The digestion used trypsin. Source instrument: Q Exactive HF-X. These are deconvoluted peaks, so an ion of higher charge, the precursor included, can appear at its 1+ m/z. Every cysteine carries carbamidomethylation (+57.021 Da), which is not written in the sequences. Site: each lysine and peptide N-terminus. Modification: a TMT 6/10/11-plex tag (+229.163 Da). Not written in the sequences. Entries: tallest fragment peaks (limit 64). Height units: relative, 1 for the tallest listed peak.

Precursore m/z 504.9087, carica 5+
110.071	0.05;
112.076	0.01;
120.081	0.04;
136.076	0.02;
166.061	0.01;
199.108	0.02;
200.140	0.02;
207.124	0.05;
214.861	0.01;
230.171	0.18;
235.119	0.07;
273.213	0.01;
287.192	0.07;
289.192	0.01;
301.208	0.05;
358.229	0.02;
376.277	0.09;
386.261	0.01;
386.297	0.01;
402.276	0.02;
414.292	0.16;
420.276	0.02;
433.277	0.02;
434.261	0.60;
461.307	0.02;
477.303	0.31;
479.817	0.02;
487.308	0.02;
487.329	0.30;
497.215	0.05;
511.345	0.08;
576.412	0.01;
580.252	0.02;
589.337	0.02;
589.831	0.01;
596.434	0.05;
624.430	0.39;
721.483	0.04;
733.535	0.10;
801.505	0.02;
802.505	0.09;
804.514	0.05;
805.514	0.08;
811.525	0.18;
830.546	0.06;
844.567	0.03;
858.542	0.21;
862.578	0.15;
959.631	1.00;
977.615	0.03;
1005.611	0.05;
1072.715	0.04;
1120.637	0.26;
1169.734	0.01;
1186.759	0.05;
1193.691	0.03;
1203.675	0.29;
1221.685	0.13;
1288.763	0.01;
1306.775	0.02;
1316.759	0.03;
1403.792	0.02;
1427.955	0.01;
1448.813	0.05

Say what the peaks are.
{"H immonium": 110.07, "F immonium": 120.08, "PH-CO internal": 207.12, "cleaved tag": 230.17, "PH internal": 235.12, "a1+": 273.21, "b1+": 301.21, "y1+": 376.28, "a2+": 386.30, "b2+": 414.29, "EK internal": 487.31, "PHFD internal": 497.22, "b3+": 511.35, "a4+": 596.43, "b4+": 624.43, "b5+": 721.48, "y2+": 733.54, "a6+": 830.55, "y3-H2O+": 844.57, "b6+": 858.54, "y3+": 862.58, "y4+": 959.63, "a7+": 977.62, "b7+": 1005.61, "y5+": 1072.72, "b8+": 1120.64, "y6-NH3+": 1169.73, "y6+": 1186.76, "a9+": 1193.69, "b9-H2O+": 1203.68, "b9+": 1221.69, "b10-H2O+": 1316.76, "b11+": 1448.81}

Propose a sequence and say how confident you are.
ALPLPHFDTINLPEKK
Probability: 0.99
Runners-up: none close

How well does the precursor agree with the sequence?
Calculation gives m/z 504.9090, hence an error of -0.5 ppm.

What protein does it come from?
Targeting protein for Xklp2 (TPX2, Q9ULW0), residues 568 to 583.